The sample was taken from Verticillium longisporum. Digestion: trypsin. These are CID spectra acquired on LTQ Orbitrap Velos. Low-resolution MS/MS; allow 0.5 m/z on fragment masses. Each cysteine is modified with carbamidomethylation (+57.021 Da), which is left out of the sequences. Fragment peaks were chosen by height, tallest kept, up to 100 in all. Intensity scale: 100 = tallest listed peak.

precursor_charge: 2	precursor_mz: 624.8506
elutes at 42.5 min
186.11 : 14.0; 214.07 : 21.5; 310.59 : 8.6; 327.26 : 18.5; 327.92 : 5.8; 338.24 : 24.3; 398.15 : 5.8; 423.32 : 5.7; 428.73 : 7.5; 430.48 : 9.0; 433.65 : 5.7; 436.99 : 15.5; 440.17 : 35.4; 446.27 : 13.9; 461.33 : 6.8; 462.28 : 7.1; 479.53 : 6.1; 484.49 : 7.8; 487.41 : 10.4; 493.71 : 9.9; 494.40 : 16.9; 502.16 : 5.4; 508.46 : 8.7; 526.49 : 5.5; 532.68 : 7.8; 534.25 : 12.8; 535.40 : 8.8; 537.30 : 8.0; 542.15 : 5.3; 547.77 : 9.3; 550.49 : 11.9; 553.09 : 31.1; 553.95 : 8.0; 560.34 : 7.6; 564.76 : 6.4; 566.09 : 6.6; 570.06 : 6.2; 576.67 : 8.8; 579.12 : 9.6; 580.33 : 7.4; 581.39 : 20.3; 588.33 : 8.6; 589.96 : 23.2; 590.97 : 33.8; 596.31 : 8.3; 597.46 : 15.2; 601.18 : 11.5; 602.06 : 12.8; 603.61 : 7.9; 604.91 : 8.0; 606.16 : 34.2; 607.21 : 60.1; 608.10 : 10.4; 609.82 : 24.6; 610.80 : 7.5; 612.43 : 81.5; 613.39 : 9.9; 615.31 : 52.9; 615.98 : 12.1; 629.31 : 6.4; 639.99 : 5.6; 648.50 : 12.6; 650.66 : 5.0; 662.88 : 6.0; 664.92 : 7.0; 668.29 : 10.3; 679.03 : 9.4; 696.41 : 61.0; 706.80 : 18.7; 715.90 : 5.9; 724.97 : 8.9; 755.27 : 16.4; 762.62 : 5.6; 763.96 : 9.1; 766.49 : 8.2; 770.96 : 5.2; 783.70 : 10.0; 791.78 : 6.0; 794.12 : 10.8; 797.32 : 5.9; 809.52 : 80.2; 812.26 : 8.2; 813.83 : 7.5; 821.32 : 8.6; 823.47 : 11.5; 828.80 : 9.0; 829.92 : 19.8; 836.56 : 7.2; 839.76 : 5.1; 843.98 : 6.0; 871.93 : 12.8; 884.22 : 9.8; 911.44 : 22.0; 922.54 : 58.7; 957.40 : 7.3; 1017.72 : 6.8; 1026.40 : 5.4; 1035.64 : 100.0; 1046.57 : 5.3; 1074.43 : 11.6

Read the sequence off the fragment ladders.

In neutral form, the 2+ precursor at m/z 624.8506 has a mass of 1247.687 Da.

y series, read from the C-terminus, beginning at water plus a proton (19.018):
y2 338.24: +319.22 = a mass that would fit R + Y
y(n) 494.40: +156.16 = a mass that would fit R, or G + V
y(n) 581.39: +86.99 = S
y(n) 696.41: +115.02 = D
y(n) 809.52: +113.11 = L/I
y(n) 922.54: +113.02 = L/I
y(n) 1035.64: +113.10 = L/I
Interval from the last y ion to the full peptide (MH+): 213.05 = a mass that would fit G + R, or N + V

b ions: N-terminus first, starting mass one proton (1.007):
b2 214.07: +213.06 = a mass that would fit G + R, or N + V
b3 327.26: +113.19 = L/I
b4 440.17: +112.91 = L/I
b6 668.29: +228.12 = a mass that would fit D + L/I, or E + V, or M + P, or N + N
b(n) 911.44: +243.15 = a mass that would fit D + K/Q, or E + N, or G + W, or R + S
b(n) 1074.43: +162.99 = Y
Remaining mass between the last b ion and MH+ - H2O: 156.25 = R

Reading, N- to C-terminus: (213.06 Da)LLLDS(156.16 Da)YR (unresolved stretches are given as masses). L = Leu or Ile.

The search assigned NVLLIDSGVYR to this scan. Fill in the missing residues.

The gap of 213.06 is NV, calculated 213.111.
The gap of 156.16 is GV, calculated 156.090.
The whole peptide comes to 1247.687 Da, against 1247.687 measured.

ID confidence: 99%
Peak identities: {"a2": 186.11, "b2": 214.07, "b3": 327.26, "y2": 338.24, "b4-NH3": 423.32, "b4": 440.17, "y4": 494.40, "y5": 581.39, "prec-H2O 2+": 615.98, "b6": 668.29, "y6": 696.41, "y7": 809.52, "b9": 911.44, "y8": 922.54, "y9-H2O": 1017.72, "y9": 1035.64, "b10": 1074.43}